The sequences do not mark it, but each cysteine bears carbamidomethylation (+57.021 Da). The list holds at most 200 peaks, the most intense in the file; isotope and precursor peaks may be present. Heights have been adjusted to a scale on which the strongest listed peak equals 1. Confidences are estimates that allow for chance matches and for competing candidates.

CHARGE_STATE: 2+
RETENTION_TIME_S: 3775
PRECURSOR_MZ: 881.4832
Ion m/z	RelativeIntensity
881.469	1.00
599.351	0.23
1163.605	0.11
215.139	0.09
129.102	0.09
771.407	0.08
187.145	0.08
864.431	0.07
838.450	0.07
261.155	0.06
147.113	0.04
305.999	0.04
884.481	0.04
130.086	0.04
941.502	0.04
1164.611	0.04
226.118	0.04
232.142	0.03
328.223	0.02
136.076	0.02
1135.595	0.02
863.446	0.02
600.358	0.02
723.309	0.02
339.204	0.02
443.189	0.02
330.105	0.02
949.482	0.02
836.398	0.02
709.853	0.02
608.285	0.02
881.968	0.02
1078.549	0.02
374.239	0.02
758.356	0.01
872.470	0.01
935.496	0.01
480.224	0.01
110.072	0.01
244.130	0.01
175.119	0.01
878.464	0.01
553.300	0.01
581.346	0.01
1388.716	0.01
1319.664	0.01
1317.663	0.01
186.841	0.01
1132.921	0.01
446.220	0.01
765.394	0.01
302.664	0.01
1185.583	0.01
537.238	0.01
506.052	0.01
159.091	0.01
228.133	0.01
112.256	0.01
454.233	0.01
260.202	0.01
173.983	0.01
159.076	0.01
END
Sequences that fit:
1. TIILDAGHGGIDPGALNK (highly likely)
Theoretical neutral mass: 1760.9421 Da | Mass error: +5.5 ppm | Matched intensity: 39% | Protein: Germination-specific N-acetylmuramoyl-L-alanine amidase, Autolysin (cwlD, Q18CJ4) | Organism: Clostridioides difficile
Assignments: y1 147.11, y2 261.16, y3 374.24, y6 599.35, y9 884.48, y10 941.50, y12 1135.60, b2 215.14, b3 328.22, b9 878.46, b10 935.50, b12 1163.61, b15 1388.72, y1-H2O 129.10, y1-NH3 130.09, y2-NH3 244.13, a2 187.15, prec-H2O++ 872.47, int. PGA 226.12, int. LN 228.13, int. PGAL 339.20, imm. H 110.07, y6 isotope 600.36, b12 isotope 1164.61

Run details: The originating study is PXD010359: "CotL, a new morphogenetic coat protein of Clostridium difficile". The analysed material came from Clostridioides difficile 630. Sample conditions: strain: 630; material: spores; extract: total spore proteins, urea 8 M. The digest was prepared with trypsin. Recorded with HCD fragmentation (instrument: Q Exactive HF).